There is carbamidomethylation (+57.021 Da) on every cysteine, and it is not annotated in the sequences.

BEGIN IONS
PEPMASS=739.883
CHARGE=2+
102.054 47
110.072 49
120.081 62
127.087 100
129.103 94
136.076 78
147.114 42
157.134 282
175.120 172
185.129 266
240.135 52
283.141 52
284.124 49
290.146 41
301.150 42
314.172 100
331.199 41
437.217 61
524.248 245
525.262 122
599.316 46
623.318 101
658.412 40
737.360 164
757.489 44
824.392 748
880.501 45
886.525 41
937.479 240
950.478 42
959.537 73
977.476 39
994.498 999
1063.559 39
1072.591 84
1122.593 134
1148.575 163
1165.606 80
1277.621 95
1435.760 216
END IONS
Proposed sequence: ALEK[Carbamyl]GISNVSFDR, probability 90%
Modifications: carbamylation on K4
Chemical formula: C63H103N19O22
Bond coverage: 11 of 12
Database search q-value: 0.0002
Protein match: Large ribosomal subunit protein uL18 (rplR, A0A232FY28)
Location: 82-94
Organism: Enterobacter cloacae
Residues whose order the peaks leave open: A1-L2
Identified fragments:
102.054	Imm-E
120.081	Imm-F
157.134	a2
175.120	y1
185.129	b2
283.141	EK[Carbamyl]-H2O internal
290.146	y2
301.150	EK[Carbamyl] internal
314.172	b3
437.217	y3
524.248	y4
623.318	y5
737.360	y6
824.392	y7
937.479	y8
977.476	y9-NH3
994.498	y9
1148.575	y10-NH3
1165.606	y10
1277.621	y11-NH3

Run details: The origin of the sample is Enterobacter cloacae. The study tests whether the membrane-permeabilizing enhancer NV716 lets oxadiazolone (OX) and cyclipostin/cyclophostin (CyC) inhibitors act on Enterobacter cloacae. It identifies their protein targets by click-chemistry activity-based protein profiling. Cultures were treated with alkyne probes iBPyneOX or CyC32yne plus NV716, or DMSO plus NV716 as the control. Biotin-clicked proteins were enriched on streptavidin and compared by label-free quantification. Protease for the digest: trypsin. Acquired on Q Exactive Plus. The software merged each recognised isotope cluster into one peak at charge 1.